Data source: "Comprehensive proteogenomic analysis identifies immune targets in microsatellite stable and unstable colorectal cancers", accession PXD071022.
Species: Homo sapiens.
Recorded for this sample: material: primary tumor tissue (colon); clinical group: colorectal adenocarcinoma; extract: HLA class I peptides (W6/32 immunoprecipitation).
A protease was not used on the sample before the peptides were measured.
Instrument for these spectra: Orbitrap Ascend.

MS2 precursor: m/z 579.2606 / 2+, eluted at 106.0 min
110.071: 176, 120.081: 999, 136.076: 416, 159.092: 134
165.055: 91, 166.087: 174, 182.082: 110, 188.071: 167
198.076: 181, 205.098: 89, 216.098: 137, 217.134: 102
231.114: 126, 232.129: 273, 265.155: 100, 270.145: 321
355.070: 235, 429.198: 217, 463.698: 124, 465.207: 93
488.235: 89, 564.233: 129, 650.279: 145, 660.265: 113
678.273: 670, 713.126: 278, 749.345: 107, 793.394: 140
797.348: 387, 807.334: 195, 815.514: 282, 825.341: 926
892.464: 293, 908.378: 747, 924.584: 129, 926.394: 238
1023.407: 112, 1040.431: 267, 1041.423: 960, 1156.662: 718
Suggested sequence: FPMGMGGFTNV [0.95]; or PFMGMGGFTNV [0.05]
The order of two neighbouring residues is in doubt.
PTMs: none
Molecular formula: C52H76N12O14S2
Calculated mass: 1156.5045 Da
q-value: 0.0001
From protein: DnaJ homolog subfamily B member 1 (DNAJB1, P25685)
Location: 134-144
Taxon: Homo sapiens
Order taken from the database: F1-M5
Matched peaks for the first candidate:
110.071: 176 [unassigned], 120.081: 999 [Imm-F], 136.076: 416 [unassigned], 159.092: 134 [unassigned]
165.055: 91 [unassigned], 166.087: 174 [unassigned], 182.082: 110 [unassigned], 188.071: 167 [unassigned]
198.076: 181 [unassigned], 205.098: 89 [int. GF], 216.098: 137 [int. TN], 217.134: 102 [a2]
231.114: 126 [unassigned], 232.129: 273 [y2], 265.155: 100 [unassigned], 270.145: 321 [unassigned]
355.070: 235 [unassigned], 429.198: 217 [unassigned], 463.698: 124 [unassigned], 465.207: 93 [unassigned]
488.235: 89 [unassigned], 564.233: 129 [b5], 650.279: 145 [a7], 660.265: 113 [b7-H2O]
678.273: 670 [b7], 713.126: 278 [unassigned], 749.345: 107 [unassigned], 793.394: 140 [unassigned]
797.348: 387 [a8], 807.334: 195 [b8-H2O], 815.514: 282 [unassigned], 825.341: 926 [b8]
892.464: 293 [unassigned], 908.378: 747 [b9-H2O], 924.584: 129 [unassigned], 926.394: 238 [b9]
1023.407: 112 [b10-NH3], 1040.431: 267 [b10], 1041.423: 960 [unassigned], 1156.662: 718 [unassigned]